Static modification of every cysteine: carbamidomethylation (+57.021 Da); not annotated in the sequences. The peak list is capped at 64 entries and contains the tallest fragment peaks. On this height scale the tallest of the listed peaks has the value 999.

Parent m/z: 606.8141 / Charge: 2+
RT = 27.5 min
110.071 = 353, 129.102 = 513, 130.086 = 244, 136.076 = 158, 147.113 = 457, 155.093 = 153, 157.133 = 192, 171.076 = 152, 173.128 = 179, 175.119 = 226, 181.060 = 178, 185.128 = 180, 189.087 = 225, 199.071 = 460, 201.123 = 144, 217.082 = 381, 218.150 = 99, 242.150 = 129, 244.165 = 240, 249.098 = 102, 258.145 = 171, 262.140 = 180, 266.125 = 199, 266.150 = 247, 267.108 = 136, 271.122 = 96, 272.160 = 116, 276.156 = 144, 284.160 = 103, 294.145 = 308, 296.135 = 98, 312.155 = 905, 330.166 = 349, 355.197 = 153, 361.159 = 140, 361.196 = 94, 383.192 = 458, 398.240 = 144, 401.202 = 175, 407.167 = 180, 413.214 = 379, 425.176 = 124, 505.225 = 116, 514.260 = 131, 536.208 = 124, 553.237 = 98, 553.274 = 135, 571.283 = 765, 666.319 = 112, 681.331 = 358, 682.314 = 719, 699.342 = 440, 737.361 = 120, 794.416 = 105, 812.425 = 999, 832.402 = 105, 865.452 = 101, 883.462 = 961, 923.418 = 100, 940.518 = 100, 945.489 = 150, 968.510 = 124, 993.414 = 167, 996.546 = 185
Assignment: ESLALQGTHEK (very high, 99%)
Modified residues: none | Formula: C51H85N15O19 | Source protein: Ankyrin-2 (ANK2, Q01484) | Observed mass: 1211.614 Da
Matched peaks: y1+ (147.113) | y2+ (276.156) | y3+ (413.214) | y4+ (514.260) | y5+ (571.283) | y6+ (699.342) | y7+ (812.425) | y8+ (883.462) | y9+ (996.546) | b2+ (217.082) | b3+ (330.166) | b4+ (401.202) | y1-H2O+ (129.102) | y1-NH3+ (130.086) | y2-H2O+ (258.145) | y5-H2O+ (553.274) | y6-H2O+ (681.331) | y6-NH3+ (682.314) | y7-H2O+ (794.416) | y8-H2O+ (865.452) | b2-H2O+ (199.071) | b3-H2O+ (312.155) | b4-H2O+ (383.192) | a2+ (189.087) | int. LA-CO (157.133) | int. SL-CO (173.128) | int. LA (185.128) | int. SL (201.123) | int. LQ (242.150) | int. HE-H2O (249.098) | int. HE (267.108) | int. SLA (272.160) | int. GTH (296.135) | int. GTHE (425.176) | immonium H (110.071)

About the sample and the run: The material is from Homo sapiens. Experimental condition: clinical group: histologically normal; time: adult; material: frontal cortex; extract: basic reversed-phase peptide fractionation; method: basic reversed-phase fractionation, LTQ Orbitrap Elite; fraction: 18. Protein digestion was performed with trypsin. Peptides were fragmented with HCD.